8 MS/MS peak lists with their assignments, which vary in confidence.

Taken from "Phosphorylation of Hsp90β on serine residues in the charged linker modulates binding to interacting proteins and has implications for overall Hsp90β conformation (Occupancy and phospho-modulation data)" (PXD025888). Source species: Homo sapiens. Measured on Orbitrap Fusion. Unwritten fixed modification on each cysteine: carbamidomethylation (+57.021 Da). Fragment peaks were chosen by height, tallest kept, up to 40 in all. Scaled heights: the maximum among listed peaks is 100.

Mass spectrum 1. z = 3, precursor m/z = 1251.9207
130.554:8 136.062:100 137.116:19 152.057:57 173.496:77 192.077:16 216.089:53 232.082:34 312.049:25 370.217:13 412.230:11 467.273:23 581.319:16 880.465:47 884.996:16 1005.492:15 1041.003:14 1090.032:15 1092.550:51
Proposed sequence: no confident match

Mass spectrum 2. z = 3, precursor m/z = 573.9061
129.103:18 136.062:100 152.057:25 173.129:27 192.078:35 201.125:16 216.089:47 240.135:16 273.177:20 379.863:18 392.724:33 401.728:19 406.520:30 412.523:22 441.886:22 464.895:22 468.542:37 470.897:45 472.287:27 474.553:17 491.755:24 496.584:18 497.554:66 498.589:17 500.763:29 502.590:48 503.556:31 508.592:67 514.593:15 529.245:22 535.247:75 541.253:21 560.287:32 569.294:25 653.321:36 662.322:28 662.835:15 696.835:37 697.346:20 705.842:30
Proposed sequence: unknown

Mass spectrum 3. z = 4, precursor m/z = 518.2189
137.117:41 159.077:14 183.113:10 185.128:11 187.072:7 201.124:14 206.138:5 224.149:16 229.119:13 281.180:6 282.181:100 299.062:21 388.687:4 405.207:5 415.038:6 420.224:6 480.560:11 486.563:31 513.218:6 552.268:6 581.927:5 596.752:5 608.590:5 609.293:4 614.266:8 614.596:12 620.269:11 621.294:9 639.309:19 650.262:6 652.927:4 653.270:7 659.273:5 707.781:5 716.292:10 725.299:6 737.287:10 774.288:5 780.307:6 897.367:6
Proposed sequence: no confident match

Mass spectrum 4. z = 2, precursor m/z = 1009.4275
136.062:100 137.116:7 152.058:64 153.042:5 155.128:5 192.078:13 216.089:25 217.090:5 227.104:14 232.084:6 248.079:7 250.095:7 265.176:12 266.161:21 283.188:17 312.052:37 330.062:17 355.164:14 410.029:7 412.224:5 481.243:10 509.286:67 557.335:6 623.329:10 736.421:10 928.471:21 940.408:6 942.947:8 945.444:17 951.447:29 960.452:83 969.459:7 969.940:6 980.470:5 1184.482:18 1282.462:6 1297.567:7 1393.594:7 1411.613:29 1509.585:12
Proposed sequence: GR[Label:13C(6)15N(4)]TSS[Phospho]TNEDEDLNPEQK[Label:13C(6)15N(2)] (45%); GR[Label:13C(6)15N(4)]TS[Phospho]STNEDEDLNPEQK[Label:13C(6)15N(2)] (30%); GR[Label:13C(6)15N(4)]T[Phospho]SSTNEDEDLNPEQK[Label:13C(6)15N(2)] (10%); GR[Label:13C(6)15N(4)]TSST[Phospho]NEDEDLNPEQK[Label:13C(6)15N(2)] (10%)
The fragments leave the site open.
Source protein: Transcription factor 12 (TCF12, Q99081)
Fragment annotation, taking the likeliest candidate:
155.13  y1
283.19  y2
509.29  y4
623.33  y5
736.42  y6
980.47  y8
412.22  b4
1282.46  b11
1509.59  b13
137.12  y1-H2O
265.18  y2-H2O
266.16  y2-NH3
481.24  b5-H3PO4
940.41  b9-H3PO4
1184.48  b11-H3PO4
1297.57  b12-H3PO4
1411.61  b13-H3PO4
960.45  precursor-H3PO4 2+
227.10  internal PE
355.16  internal PEQ

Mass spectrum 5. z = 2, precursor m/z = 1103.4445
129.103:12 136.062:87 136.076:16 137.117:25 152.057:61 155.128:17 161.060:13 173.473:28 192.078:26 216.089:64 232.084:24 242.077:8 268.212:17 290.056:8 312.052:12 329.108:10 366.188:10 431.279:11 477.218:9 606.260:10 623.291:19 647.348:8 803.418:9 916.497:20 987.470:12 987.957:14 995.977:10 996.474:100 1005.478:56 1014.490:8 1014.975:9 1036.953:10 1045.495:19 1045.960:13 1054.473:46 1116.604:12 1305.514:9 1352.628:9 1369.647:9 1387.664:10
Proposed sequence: K[Label:13C(6)15N(2)]DNQESS[Phospho]DAELSS[Phospho]SEYIK[Label:13C(6)15N(2)] (40%); K[Label:13C(6)15N(2)]DNQES[Phospho]SDAELSS[Phospho]SEYIK[Label:13C(6)15N(2)] (25%); K[Label:13C(6)15N(2)]DNQESS[Phospho]DAELS[Phospho]SSEYIK[Label:13C(6)15N(2)] (10%); K[Label:13C(6)15N(2)]DNQES[Phospho]SDAELS[Phospho]SSEYIK[Label:13C(6)15N(2)] (5%)
The fragments leave the site open.
Source protein: Chromosome alignment-maintaining phosphoprotein 1 (CHAMP1, Q96JM3)
Fragment annotation, taking the likeliest candidate:
155.13  y1
268.21  y2
431.28  y3
647.35  y5
366.19  b3
623.29  b5
1305.51  b11
137.12  y1-H2O
916.50  y8-H3PO4
477.22  b4-NH3
606.26  b5-NH3
136.08  immonium Y

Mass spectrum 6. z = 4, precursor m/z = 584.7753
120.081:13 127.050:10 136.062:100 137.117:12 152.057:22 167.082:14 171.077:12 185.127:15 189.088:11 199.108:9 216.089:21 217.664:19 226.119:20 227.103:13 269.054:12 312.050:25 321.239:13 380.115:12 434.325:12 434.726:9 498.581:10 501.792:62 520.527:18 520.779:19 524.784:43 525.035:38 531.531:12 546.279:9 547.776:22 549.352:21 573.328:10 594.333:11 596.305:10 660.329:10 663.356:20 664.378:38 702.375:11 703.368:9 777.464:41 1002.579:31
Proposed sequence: no peptide assigned

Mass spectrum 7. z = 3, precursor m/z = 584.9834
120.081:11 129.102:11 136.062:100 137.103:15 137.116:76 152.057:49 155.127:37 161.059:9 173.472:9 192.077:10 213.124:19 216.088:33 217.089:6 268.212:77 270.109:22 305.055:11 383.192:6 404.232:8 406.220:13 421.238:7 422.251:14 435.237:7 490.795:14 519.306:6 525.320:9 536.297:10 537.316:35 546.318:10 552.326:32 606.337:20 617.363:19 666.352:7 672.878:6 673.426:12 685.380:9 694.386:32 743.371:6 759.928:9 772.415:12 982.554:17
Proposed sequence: K[Label:13C(6)15N(2)]GVEPSPS[Phospho]PIK[Label:13C(6)15N(2)]PGDIK[Label:13C(6)15N(2)] (98%)
Intensity explained: 59% | Source protein: Ubiquitin recognition factor in ER-associated degradation protein 1 (UFD1, Q92890)
Fragment annotation:
155.13  y1
268.21  y2
537.32  y5
673.43  y6
666.35  y12 2+
422.25  b4
519.31  b5
606.34  b6
743.37  b14 2+
137.12  y1-H2O
525.32  y10-H3PO4 2+
617.36  y12-H3PO4 2+
759.93  y15-H3PO4 2+
685.38  b7-H2O
772.42  b8-H3PO4
435.24  b9-H3PO4 2+
982.55  b10-H3PO4
694.39  b14-H3PO4 2+
552.33  precursor-H3PO4 3+
270.11  internal PGD
383.19  internal GVEP
406.22  internal K[Label:13C(6)15N(2)]PGD

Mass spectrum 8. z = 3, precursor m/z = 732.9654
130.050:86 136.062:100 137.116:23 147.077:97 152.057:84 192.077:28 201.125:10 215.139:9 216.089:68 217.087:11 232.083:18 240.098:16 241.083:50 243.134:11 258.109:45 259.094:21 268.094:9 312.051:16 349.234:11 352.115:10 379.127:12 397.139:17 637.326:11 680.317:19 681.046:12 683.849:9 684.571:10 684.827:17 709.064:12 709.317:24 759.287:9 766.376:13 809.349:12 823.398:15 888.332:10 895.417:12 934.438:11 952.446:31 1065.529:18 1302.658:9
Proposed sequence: not identified